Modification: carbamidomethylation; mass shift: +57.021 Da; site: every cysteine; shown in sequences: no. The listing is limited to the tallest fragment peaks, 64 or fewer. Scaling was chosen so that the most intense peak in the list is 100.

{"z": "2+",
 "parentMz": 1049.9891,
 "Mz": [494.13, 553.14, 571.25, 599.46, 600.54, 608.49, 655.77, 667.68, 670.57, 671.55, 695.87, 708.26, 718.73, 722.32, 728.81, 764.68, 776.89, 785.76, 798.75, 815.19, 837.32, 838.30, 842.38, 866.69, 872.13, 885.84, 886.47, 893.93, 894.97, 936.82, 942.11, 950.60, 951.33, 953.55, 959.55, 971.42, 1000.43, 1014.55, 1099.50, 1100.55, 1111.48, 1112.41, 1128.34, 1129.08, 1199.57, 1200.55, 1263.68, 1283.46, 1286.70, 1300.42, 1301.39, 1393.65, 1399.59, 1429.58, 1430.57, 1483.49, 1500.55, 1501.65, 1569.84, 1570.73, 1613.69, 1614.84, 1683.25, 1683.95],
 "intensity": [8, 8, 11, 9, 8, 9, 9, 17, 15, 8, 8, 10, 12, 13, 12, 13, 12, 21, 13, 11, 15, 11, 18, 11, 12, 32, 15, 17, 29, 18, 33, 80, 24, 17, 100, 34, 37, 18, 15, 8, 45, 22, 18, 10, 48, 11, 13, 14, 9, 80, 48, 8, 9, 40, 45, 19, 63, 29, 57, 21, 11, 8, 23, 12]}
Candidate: IEDQLAETAQYHGINSFY (0.99)
Mods: none
Calculated mass: 2097.9643 Da
Matched intensity: 53%
Bond coverage: 14 of 17
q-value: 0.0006
Protein: Enolase (eno, P37869)
Protein positions: 409-426
Measured neutral mass: 2097.964 Da
Cleavage: one end was not made by the enzyme
Marked peaks: 571.25 -> a5, 599.46 -> b5, 728.81 -> b13^2, 837.32 -> y7, 842.38 -> b15^2, 885.84 -> b16^2, 953.55 -> b9-H2O, 959.55 -> b17^2, 971.42 -> b9, 1000.43 -> y8, 1099.50 -> b10, 1100.55 -> b10+i, 1128.34 -> y9, 1199.57 -> y10, 1200.55 -> y10+i, 1283.46 -> y11-NH3, 1300.42 -> y11, 1301.39 -> y11+i, 1399.59 -> b12, 1429.58 -> y12, 1500.55 -> y13, 1501.65 -> y13+i, 1569.84 -> b14, 1570.73 -> b14+i, 1613.69 -> y14, 1614.84 -> y14+i

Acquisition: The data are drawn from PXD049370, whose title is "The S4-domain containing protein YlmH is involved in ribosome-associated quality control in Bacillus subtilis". Sample source (organism): Bacillus subtilis subsp. subtilis str. 168. Digestion was done with trypsin. Tandem mass spectra were obtained on Q Exactive Plus. Low-resolution MS/MS; allow 0.5 m/z on fragment masses.